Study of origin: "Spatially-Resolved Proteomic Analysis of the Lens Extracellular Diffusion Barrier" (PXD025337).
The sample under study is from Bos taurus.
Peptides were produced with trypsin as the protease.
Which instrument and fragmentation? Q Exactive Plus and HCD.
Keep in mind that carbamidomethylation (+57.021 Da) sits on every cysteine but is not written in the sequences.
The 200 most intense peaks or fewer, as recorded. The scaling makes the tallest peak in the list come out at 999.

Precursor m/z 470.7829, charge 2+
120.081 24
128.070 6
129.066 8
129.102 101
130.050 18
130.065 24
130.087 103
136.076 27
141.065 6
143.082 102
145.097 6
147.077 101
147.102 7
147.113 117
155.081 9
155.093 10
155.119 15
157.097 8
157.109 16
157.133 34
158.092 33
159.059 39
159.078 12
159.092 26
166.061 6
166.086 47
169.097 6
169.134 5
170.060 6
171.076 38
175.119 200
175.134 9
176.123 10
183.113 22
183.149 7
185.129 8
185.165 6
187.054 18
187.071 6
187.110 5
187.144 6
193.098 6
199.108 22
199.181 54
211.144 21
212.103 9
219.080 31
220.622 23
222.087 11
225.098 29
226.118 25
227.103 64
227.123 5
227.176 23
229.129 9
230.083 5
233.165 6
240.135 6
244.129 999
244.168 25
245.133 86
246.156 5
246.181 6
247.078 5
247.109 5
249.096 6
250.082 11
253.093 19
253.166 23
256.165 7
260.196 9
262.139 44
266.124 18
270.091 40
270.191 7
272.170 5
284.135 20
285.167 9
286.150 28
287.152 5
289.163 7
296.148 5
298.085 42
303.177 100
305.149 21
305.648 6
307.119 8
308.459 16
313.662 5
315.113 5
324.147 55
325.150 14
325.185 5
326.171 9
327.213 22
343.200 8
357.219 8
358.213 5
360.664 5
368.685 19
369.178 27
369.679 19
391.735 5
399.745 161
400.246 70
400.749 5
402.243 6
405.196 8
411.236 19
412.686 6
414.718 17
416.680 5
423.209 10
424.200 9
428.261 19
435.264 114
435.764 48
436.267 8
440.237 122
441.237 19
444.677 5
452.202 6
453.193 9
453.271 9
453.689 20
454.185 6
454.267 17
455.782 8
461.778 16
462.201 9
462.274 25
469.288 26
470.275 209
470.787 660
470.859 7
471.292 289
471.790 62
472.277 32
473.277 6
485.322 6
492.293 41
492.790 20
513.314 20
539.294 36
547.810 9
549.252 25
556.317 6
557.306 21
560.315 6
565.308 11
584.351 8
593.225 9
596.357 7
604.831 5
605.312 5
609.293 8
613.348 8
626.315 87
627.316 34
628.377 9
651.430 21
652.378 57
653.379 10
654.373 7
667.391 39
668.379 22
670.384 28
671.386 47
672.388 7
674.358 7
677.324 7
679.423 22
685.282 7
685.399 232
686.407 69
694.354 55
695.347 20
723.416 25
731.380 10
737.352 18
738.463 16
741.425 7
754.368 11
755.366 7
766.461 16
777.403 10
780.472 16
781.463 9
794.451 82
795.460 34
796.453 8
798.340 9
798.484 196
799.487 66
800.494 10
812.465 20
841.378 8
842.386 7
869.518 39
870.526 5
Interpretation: AALGRPLDK (prob. 0.98)
Precursor error: +1.1 ppm
Explained intensity: 42%
Cleavages seen: 6 of 8
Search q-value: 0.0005
Source protein: Programmed cell death 6-interacting protein (PDCD6IP, E1BKM4)
Organism: Bos taurus
Order not fixed by the main ion series: R5-L7
Peaks accounted for:
- y2-H2O, 244.129
- y6, 685.399
- y7, 798.484
- y7(2+), 399.745
- y1, 147.113
- y8(2+), 435.264
- y1-NH3, 130.087
- b2, 143.082
- y1-H2O, 129.102
- y2-H2O 13C, 245.133
- b8, 794.451
- y7(2+) 13C, 400.246
- y6 13C, 686.407
- y7 13C, 799.487
- y8(2+) 13C, 435.764
- y2, 262.139
- y6-H2O, 667.391
- y8, 869.518
- int(AL-CO), 157.133
- b8 13C, 795.460
- int(LGR), 327.213
- b7, 679.423
- y6-NH3, 668.379
- int(PL), 211.144
- a7, 651.430
- y4-H2O, 454.267
- precursor-H2O(2+), 461.778
- a8, 766.461
- y7-H2O, 780.472
- y7 13C2, 800.494
- y7-NH3, 781.463
- y5, 628.377
- int(PLD), 326.171
- y6(2+), 343.200
- y8(2+) 13C2, 436.267
- int(AL), 185.129
- int(PL-CO), 183.149
- b3, 256.165
- y7(2+) 13C2, 400.749
- y8 13C, 870.526